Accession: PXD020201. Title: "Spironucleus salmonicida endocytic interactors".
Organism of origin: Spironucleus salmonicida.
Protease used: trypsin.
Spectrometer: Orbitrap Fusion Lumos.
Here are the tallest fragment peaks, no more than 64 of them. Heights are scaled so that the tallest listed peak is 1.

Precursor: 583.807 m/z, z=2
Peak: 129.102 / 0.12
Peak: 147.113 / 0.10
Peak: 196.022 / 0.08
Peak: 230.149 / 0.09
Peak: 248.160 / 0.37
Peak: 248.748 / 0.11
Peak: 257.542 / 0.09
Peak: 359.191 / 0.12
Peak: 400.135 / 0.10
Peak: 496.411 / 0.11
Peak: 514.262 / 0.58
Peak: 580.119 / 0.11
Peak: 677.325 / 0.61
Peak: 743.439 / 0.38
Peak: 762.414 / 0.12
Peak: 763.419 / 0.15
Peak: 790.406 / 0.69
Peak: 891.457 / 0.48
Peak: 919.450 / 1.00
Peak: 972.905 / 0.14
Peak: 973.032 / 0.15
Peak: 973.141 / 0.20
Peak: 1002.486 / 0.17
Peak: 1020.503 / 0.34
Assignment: RLEDYLETK
Confidence: 0.99
Bond coverage: 5 of 8; Species: Spironucleus salmonicida; Observed mass: 1165.599 Da; Order not fixed by the main ion series: R1-D4
Ions assigned:
129.10	y1-H2O
147.11	y1
230.15	y2-H2O
248.16	y2
359.19	y3-H2O
514.26	b4
677.33	b5
762.41	a6
790.41	b6
891.46	a7
919.45	b7
1002.49	b8-H2O
1020.50	b8